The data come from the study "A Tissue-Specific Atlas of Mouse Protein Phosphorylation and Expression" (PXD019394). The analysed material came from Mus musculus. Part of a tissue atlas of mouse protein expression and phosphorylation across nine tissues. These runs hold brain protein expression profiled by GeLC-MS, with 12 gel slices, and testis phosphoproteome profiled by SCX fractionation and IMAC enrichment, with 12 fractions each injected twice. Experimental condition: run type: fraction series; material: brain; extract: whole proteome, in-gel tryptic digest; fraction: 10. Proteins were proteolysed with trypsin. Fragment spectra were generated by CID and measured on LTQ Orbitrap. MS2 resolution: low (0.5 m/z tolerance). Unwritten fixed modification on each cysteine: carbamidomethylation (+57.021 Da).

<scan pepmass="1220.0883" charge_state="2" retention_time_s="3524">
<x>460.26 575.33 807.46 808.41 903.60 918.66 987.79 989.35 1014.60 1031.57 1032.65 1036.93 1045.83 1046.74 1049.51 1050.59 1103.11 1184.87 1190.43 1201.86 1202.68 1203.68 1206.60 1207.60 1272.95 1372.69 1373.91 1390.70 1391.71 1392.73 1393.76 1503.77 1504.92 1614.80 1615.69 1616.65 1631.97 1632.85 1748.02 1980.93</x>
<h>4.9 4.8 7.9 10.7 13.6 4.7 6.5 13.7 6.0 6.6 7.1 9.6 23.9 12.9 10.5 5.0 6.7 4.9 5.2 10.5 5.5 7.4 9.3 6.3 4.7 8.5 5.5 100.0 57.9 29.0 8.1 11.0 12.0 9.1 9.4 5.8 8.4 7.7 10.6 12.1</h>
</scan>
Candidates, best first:
1) YADLTEDQLPSCE[Methyl]SLKDTIAR [80%]
2) YADLTEDQLPSCESLK[Methyl]DTIAR [10%]
3) none of these [10%]
Localization is not certain.
Ions assigned for the first candidate: 1390.70 = y12+ | 1391.71 = y12+ 13C | 1045.83 = y18++ | 989.35 = y17++ | 903.60 = y8+ | 1504.92 = y13+ 13C | 1503.77 = y13+ | 808.41 = b7+ | 1049.51 = b9+ | 1615.69 = y14-NH3+ 13C | 1206.60 = y10+ | 1614.80 = y14-NH3+ | 1372.69 = y12-H2O+ | 1631.97 = y14+ | 807.46 = y14-H2O++ | 1632.85 = y14+ 13C | 1032.65 = b9-NH3+ | 1103.11 = y19++ | 1031.57 = b9-H2O+ | 1207.60 = y10+ 13C | 1050.59 = b9+ 13C | 460.26 = y4+ | 575.33 = y5+ | 918.66 = b8-H2O+